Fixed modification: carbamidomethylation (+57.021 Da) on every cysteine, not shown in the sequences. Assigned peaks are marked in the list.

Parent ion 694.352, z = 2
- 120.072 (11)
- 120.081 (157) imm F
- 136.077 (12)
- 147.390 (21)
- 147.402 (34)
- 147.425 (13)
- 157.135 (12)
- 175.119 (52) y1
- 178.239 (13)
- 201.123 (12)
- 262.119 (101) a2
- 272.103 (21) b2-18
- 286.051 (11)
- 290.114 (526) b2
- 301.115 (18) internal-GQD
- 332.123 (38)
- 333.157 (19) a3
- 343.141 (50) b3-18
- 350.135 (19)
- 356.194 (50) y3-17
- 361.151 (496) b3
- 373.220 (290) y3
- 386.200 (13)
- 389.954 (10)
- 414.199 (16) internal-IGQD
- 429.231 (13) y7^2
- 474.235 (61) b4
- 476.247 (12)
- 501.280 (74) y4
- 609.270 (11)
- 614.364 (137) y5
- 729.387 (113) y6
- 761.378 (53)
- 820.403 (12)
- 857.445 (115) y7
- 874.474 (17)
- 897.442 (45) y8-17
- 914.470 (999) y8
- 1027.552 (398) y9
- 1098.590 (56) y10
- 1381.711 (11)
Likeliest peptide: [Formyl]-NFAIGQDIQPTR - 85% or other - 15%
Calculated monoisotopic mass: 1386.6892 Da

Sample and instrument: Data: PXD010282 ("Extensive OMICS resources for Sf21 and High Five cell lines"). The study's record names Spodoptera frugiperda and Trichoplusia ni. Sample conditions: strain: High Five; material: cells; extract: tryptic peptides, high pH reversed-phase prefractionated; method: MaxQuant Andromeda peak list, HCD FTMS. Proteins were proteolysed with trypsin. Where isotope peaks gave a fragment's charge, it was converted to its singly charged m/z.